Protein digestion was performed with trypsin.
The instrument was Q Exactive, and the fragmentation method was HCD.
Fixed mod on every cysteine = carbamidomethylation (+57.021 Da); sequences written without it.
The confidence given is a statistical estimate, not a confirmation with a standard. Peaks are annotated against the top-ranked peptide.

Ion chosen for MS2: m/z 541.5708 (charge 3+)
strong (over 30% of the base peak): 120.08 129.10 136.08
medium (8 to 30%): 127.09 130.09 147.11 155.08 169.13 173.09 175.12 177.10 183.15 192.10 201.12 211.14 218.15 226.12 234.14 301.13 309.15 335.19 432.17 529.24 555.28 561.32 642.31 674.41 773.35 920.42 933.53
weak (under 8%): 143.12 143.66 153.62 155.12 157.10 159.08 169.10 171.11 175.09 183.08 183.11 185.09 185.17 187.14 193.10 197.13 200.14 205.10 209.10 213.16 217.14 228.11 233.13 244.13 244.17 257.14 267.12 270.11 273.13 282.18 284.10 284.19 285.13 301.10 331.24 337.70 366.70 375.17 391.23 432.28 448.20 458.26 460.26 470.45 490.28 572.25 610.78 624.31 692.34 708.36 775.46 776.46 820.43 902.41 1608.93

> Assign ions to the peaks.
y1 at 147.11 | y2 at 234.14 | y3 at 335.19 | y5 at 555.28 | y6 at 642.31 | y7 at 773.35 | y8 at 920.42 | y9²⁺ at 529.24 | y10²⁺ at 610.78 | y1-H2O at 129.10 | y1-NH3 at 130.09 | y8-H2O at 902.41 | b2-H2O at 183.08 | a2 at 173.09 | a3 at 244.13 | MYH internal at 432.17 | YHF internal at 448.20 | immonium F at 120.08 | immonium Y at 136.08

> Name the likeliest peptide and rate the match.
EAAMYHFMSGYTSK
Confidence: 0.99